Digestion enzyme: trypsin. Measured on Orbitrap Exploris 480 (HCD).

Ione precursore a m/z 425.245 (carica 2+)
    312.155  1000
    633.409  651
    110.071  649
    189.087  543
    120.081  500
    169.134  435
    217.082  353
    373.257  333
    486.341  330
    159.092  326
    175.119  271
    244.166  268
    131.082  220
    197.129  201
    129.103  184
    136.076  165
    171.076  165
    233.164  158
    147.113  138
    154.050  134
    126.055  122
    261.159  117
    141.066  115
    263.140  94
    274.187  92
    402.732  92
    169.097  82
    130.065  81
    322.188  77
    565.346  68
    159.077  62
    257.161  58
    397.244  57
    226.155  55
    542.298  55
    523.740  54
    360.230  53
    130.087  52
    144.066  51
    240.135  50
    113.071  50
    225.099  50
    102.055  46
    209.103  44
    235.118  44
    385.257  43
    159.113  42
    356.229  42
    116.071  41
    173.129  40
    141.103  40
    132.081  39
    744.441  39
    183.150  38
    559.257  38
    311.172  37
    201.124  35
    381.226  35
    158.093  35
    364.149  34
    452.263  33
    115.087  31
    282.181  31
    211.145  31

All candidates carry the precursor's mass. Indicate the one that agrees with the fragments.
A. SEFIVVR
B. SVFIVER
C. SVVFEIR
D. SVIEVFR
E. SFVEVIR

A = SEFIVVR. Match counts for b and y ions: 7 for A, 1 for B, 1 for C, 2 for D and 1 for E.

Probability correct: 0.99
Annotated peaks:
102.06,imm(E)
120.08,imm(F)
158.09,y1-NH3+
175.12,y1+
189.09,a2+
217.08,b2+
257.16,y2-NH3+
274.19,y2+
356.23,y3-NH3+
360.23,FIV internal
364.15,b3+
373.26,y3+
486.34,y4+
633.41,y5+
744.44,y6-H2O+